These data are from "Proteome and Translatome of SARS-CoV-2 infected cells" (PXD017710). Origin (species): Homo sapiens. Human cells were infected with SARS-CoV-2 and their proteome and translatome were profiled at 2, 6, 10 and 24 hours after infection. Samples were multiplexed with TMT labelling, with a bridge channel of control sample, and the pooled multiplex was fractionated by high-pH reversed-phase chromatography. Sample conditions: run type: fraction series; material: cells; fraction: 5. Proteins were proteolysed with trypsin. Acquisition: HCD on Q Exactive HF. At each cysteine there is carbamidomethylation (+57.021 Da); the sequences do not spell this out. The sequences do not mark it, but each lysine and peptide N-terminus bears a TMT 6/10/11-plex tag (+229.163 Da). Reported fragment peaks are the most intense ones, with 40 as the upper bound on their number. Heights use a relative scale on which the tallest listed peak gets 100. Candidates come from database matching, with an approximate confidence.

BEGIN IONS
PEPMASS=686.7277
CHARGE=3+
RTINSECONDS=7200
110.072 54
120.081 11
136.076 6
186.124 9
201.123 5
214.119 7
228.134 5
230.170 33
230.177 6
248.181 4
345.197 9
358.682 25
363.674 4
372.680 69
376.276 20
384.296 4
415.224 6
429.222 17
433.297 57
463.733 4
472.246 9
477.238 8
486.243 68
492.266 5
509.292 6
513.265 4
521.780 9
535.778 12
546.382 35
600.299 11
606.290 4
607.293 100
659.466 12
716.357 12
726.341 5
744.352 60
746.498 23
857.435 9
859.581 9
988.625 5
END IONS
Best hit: DFN[Deamidated]HINVELSLLGK, probability 99%
Modified residues: deamidation on N3
Molecular formula: C88[13C]8H154N20[15N]2O27
Calculated monoisotopic mass: 2057.1563 Da
Matched intensity: 88%
Cleavages seen: 13 of 13
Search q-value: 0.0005
Protein match: Large ribosomal subunit protein uL6 (RPL9, P32969)
Taxon: Homo sapiens
Precursor neutral mass: 2057.161 Da
Order not shown by the fragments: none
Ions assigned: {"y1+": 376.28, "y2+": 433.30, "y3+": 546.38, "y4+": 659.47, "y5+": 746.50, "y6+": 859.58, "y7+": 988.63, "b1+": 345.20, "b2+": 492.27, "b3+": 607.29, "b4+": 744.35, "b4++": 372.68, "b5+": 857.44, "b5++": 429.22, "b6++": 486.24, "b7++": 535.78, "b8++": 600.30, "b4-H2O+": 726.34, "b4-H2O++": 363.67, "b6-H2O++": 477.24, "a4+": 716.36, "internal-NV-CO": 186.12, "internal-LS": 201.12, "internal-NV": 214.12, "internal-IN": 228.13, "immonium H": 110.07, "immonium F": 120.08, "intact tag": 230.17}